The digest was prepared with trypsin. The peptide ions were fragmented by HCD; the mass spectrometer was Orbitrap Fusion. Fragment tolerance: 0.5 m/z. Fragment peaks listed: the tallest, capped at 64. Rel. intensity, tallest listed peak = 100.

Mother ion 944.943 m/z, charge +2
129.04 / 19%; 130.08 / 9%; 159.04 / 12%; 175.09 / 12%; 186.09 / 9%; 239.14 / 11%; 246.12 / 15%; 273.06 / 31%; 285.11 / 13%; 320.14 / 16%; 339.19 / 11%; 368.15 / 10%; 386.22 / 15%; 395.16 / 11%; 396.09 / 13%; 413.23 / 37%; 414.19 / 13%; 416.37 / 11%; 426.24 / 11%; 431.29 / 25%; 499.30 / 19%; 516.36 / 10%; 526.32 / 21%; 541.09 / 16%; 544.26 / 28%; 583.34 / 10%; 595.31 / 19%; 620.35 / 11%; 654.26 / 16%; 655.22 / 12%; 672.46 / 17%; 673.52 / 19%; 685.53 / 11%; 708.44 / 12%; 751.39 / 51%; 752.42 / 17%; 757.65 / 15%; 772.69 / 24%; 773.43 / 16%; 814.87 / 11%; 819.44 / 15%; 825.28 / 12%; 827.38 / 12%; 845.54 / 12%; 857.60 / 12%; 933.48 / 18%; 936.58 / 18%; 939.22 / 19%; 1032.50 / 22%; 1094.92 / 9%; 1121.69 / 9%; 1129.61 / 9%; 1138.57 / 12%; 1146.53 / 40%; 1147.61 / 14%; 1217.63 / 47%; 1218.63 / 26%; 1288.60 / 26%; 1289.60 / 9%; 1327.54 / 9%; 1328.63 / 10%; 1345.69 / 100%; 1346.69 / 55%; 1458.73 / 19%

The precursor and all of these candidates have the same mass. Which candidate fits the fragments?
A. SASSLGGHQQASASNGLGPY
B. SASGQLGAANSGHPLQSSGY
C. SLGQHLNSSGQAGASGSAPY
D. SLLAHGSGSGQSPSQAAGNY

Chosen: B (SASGQLGAANSGHPLQSSGY). Matched ions (b and y): 5 for A, 20 for B, 3 for C and 1 for D.

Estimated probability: 99%
Explained peaks:
  159.04 b2
  239.14 y2
  246.12 b3
  285.11 b4-H2O
  395.16 y4-H2O
  413.23 y4
  431.29 b5
  516.36 a6
  526.32 b6-H2O
  544.26 b6
  583.34 b7-H2O
  654.26 y6 or b8-H2O
  672.46 b8
  673.52 y14^2
  751.39 y7
  752.42 y7 M+1
  1032.50 y10
  1138.57 b13
  1146.53 y11
  1147.61 y11 M+1
  1217.63 y12
  1218.63 y12 M+1
  1288.60 y13
  1289.60 y13 M+1
  1328.63 y14-NH3
  1345.69 y14
  1346.69 y14 M+1
  1458.73 y15